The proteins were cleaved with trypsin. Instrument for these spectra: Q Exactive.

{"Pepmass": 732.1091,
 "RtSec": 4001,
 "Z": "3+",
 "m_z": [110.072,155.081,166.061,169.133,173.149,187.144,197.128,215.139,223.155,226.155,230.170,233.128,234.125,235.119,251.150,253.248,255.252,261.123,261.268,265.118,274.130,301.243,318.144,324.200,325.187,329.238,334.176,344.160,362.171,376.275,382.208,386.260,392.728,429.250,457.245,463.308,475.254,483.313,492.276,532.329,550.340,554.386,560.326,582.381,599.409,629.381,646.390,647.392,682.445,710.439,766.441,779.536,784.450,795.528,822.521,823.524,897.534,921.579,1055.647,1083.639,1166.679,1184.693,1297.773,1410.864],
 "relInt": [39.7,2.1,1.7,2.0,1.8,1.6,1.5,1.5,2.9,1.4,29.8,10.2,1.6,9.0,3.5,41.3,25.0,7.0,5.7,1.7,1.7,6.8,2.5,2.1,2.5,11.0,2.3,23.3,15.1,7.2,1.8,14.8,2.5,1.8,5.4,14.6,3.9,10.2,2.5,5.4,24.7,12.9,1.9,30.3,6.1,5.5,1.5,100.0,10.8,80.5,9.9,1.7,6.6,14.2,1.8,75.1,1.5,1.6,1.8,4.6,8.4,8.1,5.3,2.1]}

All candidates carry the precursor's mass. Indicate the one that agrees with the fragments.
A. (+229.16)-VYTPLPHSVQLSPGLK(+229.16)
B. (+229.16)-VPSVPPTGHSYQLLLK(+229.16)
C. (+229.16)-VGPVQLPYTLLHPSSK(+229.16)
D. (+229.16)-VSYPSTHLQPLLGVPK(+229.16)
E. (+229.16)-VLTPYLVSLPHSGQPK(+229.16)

The answer is C, (+229.16)-VGPVQLPYTLLHPSSK(+229.16).

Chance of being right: 0.99
Peak labels: 376.275 y1, 463.308 y2, 550.340 y3, 647.392 y4, 324.200 y4(2+), 784.450 y5, 392.728 y5(2+), 897.534 y6, 329.238 b1, 386.260 b2, 483.313 b3, 582.381 b4, 710.439 b5, 823.524 b6, 1083.639 b8, 1184.693 b9, 1297.773 b10, 1410.864 b11, 223.155 y2-H2O(2+), 532.329 y3-H2O, 629.381 y4-H2O, 766.441 y5-H2O, 1166.679 b9-H2O, 301.243 a1, 554.386 a4, 682.445 a5, 795.528 a6, 1055.647 a8, 155.081 internal GP, 169.133 internal PV-CO, 187.144 internal TL-CO, 197.128 internal PV, 215.139 internal TL, 233.128 internal PY-CO, 235.119 internal HP, 251.150 internal LH, 261.123 internal PY, 265.118 internal YT, 325.187 internal PVQ, 344.160 internal PYT-H2O, 362.171 internal PYT, 382.208 internal GPVQ, 475.254 internal LPYT, 110.072 imm H, 230.170 tag ion